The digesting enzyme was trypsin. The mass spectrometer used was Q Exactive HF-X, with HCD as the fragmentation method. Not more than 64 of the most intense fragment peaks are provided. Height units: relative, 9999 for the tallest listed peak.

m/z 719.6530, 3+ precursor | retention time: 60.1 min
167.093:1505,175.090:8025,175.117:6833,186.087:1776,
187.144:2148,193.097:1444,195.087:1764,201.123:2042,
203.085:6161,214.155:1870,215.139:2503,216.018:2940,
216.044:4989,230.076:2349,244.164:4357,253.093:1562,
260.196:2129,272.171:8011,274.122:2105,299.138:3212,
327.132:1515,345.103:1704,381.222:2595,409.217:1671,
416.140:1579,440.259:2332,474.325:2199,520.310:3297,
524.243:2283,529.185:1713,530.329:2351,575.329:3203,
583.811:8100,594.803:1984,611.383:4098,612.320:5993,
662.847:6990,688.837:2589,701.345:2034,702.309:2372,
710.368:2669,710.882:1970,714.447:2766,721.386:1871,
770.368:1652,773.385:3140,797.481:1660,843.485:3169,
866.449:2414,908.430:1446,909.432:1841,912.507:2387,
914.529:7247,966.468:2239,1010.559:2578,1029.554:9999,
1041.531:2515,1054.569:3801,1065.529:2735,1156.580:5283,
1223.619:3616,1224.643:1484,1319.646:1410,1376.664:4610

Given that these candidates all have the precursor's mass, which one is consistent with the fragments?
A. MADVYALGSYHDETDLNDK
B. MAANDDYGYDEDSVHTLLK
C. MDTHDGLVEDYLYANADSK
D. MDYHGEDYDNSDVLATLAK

B, i.e. MAANDDYGYDEDSVHTLLK. b and y ions matched in the spectrum: 2 for A, 13 for B, 1 for C and 0 for D.

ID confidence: 99%
Annotated peaks: 260.196 y_2 | 187.144 y_3(2+) | 474.325 y_4 | 611.383 y_5 | 797.481 y_7 | 912.507 y_8 | 1156.580 y_10 | 1319.646 y_11 | 1376.664 y_12 | 688.837 y_12(2+) | 770.368 y_13(2+) | 203.085 b_2 | 274.122 b_3 | 175.090 a_2 | 345.103 int NDD | 416.140 int ANDD